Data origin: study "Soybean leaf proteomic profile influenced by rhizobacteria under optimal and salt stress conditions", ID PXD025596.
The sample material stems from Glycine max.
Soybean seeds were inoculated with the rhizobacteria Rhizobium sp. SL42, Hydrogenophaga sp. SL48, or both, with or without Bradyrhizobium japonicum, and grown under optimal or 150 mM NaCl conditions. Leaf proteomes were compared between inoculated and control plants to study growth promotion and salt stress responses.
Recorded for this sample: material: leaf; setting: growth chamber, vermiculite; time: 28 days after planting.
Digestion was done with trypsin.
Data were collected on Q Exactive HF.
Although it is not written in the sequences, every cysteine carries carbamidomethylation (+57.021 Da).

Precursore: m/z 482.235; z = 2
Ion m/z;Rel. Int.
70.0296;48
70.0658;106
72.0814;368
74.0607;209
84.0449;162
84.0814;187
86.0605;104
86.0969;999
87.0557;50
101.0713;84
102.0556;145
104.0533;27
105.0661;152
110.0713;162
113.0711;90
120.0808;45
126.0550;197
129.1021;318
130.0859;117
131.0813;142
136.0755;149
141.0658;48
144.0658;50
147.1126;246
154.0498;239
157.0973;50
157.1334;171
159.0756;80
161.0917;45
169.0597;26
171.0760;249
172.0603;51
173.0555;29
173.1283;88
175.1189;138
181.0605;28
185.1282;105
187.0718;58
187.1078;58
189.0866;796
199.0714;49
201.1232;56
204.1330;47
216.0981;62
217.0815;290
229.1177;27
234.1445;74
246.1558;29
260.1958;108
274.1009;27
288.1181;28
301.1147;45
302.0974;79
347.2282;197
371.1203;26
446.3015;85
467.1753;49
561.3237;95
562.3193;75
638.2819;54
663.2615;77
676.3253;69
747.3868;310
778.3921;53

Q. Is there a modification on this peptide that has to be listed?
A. No, none.

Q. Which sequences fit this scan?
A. SEGEDVSLK [99%]

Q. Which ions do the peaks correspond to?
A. 86.0969 imm L/I, 189.0866 a2, 72.0814 imm V, 129.1021 y1-H2O, 747.3868 y7, 217.0815 b2, 147.1126 y1, 347.2282 y3, 84.0814 imm K-NH3, 84.0449 imm E-H2O, 102.0556 imm E, 130.0859 y1-NH3, 260.1958 y2, 561.3237 y5, 173.1283 int. SL-CO, 159.0756 int. EG-CO, 302.0974 int. GED, 187.0718 int. EG, 187.1078 int. VS, 201.1232 int. SL, 199.0714 b2-H2O, 274.1009 b3, 169.0597 int. EG-H2O